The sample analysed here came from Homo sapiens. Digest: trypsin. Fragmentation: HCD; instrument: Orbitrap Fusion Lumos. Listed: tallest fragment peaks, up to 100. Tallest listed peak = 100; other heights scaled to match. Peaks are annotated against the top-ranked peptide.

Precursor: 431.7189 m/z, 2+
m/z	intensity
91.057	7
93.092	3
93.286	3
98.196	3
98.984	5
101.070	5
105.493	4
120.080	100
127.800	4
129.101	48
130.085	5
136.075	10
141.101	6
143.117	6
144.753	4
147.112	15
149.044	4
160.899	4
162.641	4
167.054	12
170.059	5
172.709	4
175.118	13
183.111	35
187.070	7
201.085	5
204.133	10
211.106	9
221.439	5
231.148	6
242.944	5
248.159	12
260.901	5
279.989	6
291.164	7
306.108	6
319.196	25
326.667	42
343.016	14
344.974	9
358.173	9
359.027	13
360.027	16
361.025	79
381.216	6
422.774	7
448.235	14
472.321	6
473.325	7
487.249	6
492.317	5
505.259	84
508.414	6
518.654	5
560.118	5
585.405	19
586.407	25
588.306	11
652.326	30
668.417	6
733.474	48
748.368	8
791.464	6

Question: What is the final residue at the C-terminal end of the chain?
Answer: Lysine [K].

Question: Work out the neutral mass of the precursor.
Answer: 861.423 Da, the result of (m/z minus 1.00728) times 2.

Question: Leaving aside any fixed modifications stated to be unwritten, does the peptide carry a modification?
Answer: The answer is yes: cyclisation to pyroglutamate on the N-terminus.

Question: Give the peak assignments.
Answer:
  147.112 y1 +K
  248.159 y2 +T
  319.196 y3 +A
  448.235 y4 +E
  505.259 y5 +G
  652.326 y6 +F
  326.667 y6++
  211.106 b2 +(pyro)-QV
  358.173 b3 +F
  129.101 y1-H2O
  130.085 y1-NH3
  487.249 y5-H2O
  183.111 a2
  187.070 int GE
  201.085 int EA
  101.070 immonium Q
  120.080 immonium F

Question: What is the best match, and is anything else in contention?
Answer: (pyro)-QVFGEATK (prob. 99%)

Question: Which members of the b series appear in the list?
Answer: b2 and b3.